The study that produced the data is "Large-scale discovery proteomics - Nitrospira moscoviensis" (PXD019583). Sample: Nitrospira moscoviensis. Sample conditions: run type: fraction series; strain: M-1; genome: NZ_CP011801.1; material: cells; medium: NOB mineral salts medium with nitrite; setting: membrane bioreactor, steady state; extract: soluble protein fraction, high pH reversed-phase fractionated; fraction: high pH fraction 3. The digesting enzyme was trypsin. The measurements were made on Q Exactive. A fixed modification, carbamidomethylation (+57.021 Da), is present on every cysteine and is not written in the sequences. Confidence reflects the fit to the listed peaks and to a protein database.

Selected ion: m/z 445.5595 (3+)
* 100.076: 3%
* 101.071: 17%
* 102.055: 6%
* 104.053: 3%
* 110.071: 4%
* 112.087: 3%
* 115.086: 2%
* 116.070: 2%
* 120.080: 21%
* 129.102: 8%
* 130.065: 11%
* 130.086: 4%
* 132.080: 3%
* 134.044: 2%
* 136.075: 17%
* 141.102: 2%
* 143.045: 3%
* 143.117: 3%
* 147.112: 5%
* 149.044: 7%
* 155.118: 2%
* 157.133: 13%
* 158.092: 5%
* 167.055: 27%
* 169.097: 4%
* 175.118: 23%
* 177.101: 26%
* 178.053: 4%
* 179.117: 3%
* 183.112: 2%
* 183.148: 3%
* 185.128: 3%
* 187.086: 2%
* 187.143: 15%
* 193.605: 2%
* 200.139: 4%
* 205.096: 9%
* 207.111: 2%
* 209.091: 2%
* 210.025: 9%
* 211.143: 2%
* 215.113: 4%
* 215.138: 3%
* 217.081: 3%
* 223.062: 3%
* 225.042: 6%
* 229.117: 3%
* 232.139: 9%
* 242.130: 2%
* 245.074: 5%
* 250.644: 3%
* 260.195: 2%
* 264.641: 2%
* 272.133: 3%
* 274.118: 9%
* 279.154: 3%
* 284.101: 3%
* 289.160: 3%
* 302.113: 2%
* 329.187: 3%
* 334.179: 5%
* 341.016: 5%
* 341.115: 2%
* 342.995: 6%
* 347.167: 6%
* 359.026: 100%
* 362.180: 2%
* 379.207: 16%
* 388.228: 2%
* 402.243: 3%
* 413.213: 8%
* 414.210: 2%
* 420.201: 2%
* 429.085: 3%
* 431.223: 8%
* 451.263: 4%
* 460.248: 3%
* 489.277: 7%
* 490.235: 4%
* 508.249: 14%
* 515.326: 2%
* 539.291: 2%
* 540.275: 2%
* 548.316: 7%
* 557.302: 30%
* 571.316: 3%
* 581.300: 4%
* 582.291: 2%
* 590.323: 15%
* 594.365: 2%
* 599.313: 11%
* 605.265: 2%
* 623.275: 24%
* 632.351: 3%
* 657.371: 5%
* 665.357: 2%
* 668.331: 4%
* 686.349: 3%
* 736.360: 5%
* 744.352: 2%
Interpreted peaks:
y1 +R 175.12
y2 +G 232.14
y3 +F 379.21
y4 +E 508.25
y5 +D 623.28
y6 +L 736.36
b4 431.22
b5^2 +P 264.64
b6 +A 599.31
b8^2 +LD 414.21
y1-17 158.09
y2-17 215.11
y3-17 362.18
y4-18 490.24
y5-18 605.27
b4-18 413.21
b4-18^2 207.11
b6-18 581.30
b6-17 582.29
a6 571.32
E immonium 102.06
R-17 immonium 112.09
F immonium 120.08
Suggested sequence: KSNTPALDEFGR
Probability correct: 99%
Modified residues: none
Error: -4.5 ppm
Explained intensity: 26%
Bond coverage: 8 of 11
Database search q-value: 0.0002
Protein match: Negative regulator of genetic competence ClpC/MecB (clpC, A0A0K2GD33)
Location: 154-165
Protein's organism: Nitrospira moscoviensis
Measured neutral mass: 1333.657 Da
Residues the ladder does not order: K1-T4